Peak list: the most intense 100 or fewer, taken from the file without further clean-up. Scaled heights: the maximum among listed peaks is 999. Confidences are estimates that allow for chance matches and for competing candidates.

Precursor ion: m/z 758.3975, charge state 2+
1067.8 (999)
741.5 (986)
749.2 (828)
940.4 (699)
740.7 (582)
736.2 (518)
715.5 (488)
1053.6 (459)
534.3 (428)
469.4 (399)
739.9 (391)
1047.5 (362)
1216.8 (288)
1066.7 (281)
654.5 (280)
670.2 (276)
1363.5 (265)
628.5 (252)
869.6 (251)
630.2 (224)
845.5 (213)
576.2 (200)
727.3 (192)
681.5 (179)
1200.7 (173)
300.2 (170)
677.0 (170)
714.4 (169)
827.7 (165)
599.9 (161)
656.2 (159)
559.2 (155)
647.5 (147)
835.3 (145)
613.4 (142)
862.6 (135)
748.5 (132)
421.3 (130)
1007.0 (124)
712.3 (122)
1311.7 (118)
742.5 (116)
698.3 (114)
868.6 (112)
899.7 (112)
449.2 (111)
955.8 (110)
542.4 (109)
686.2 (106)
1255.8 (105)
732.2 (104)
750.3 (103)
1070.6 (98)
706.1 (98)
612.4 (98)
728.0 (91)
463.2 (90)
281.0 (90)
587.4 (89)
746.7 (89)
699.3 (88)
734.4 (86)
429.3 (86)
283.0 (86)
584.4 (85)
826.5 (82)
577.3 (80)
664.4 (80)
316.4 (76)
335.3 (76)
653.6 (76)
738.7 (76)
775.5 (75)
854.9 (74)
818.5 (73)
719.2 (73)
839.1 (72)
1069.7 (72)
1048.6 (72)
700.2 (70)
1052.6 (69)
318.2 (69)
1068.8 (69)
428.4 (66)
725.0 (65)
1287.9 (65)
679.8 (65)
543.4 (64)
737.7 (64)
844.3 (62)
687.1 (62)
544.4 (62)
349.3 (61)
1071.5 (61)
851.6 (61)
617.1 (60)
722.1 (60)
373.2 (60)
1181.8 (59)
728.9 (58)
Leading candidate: NNAYLAQSPQLYK(+6.02)
Estimated probability: 99%
Also possible: n/a
Elemental formula: C62[13C]6H104N18O21
Error: -1.3 ppm
Explained intensity: 34%
Bonds covered: 9 of 12
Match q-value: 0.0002
Protein: Aspartate--tRNA ligase, cytoplasmic (Dars1, Q922B2)
Precursor neutral mass: 1514.780 Da
Order not shown by the fragments: P9-Q10, Y12-K13
Peak annotations: b3 300.2; y2 316.4; y3 429.3; b4 463.2; b5-NH3 559.2; b5 576.2; b5 isotope 577.3; b6 647.5; y5 654.5; y6 741.5; y6 isotope 742.5; precursor-H2O^2+ 749.2; b7 775.5; b8-NH3 845.5; y7-H2O 851.6; b8 862.6; y7 869.6; y8 940.4; y9 1053.6; b10-H2O 1069.7; b10-NH3 1070.6; b10-NH3 isotope 1071.5; b11 1200.7; y10 1216.8; y11 1287.9

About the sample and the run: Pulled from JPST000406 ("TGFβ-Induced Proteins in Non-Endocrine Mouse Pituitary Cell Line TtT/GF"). The sample was obtained from Mus musculus. Sample conditions: strain: TtT/GF; material: cultured cells; silac mix: vehicle (light) and SB431542 TGFβ receptor I inhibitor (heavy); fraction: fraction 17. Proteolysis was carried out with trypsin. Instrument = LTQ Orbitrap. Low-resolution MS/MS; allow 0.5 m/z on fragment masses.